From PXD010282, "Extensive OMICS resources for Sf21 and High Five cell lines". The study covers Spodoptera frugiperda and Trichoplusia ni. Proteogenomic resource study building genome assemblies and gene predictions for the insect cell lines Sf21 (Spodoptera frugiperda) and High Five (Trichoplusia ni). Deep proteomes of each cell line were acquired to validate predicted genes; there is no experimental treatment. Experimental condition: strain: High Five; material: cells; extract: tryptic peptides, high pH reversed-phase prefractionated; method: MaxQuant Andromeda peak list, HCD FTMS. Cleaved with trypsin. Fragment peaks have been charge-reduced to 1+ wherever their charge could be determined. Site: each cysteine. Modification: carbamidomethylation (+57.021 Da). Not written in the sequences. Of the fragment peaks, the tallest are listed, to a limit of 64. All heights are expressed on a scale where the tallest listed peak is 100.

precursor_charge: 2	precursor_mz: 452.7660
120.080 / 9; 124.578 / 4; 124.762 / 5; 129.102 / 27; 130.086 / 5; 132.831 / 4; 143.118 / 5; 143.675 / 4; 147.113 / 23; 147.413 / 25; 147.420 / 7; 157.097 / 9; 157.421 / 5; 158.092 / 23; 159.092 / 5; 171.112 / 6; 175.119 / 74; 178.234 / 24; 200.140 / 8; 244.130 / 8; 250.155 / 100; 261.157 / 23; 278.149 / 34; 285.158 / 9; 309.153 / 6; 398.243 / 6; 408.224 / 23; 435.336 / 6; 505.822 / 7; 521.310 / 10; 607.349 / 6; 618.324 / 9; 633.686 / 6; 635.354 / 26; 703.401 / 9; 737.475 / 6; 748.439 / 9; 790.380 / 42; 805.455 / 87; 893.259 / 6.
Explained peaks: 805.455 y7+, 129.102 a2+, 635.354 y5+, 408.224 y3+, 147.113 y1+, 261.157 y2+, 521.310 y4+, 285.158 GLN internal, 157.097 b2+, 618.324 y5-NH3+, 120.080 imm(F), 748.439 y6+, 244.130 y2-NH3+, 398.243 GLNL internal, 130.086 y1-NH3+
Suggested sequence: VGLNLFNK
Match probability: 99%
Elemental formula: C42H69N11O11 | Calculated mass: 903.5178 Da | Cleavages seen: 7 of 7 | Neutral mass: 903.517 Da | Stretches of unproven order: none